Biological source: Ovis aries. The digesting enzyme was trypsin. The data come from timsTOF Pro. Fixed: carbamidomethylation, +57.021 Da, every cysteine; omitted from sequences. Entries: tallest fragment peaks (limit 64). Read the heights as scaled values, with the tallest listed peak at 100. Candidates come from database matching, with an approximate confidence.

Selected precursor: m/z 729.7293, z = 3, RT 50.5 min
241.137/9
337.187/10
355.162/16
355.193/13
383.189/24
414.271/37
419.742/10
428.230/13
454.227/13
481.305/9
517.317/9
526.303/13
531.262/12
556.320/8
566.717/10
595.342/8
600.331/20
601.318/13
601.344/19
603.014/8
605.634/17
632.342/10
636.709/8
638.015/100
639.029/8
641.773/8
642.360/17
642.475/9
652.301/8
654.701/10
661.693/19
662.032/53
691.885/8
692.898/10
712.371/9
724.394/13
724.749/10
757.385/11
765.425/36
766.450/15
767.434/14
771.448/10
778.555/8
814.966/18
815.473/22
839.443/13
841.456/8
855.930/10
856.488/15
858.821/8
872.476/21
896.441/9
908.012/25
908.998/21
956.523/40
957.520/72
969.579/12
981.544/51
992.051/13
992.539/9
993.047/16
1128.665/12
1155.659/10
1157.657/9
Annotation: {"int APAD": 355.162, "y4": 414.271, "y8-H2O 2+": 419.742, "int QWL": 428.230, "y6": 600.331, "y17 3+": 638.015, "y11 2+": 642.360, "y18 3+": 661.693, "y12 2+": 691.885, "y13 2+": 765.425, "y14 2+": 814.966, "y14 2+ isotope": 815.473, "y8": 856.488, "y15 2+": 872.476, "y17 2+": 956.523, "y9": 969.579, "y18 2+": 992.051, "y10": 1155.659}
Top hit: GFAPADVFVQWLQKGEPVAK 99%
PTMs: none
Formula: C104H155N25O27
Explained intensity: 39%
Neutral mass: 2186.166 Da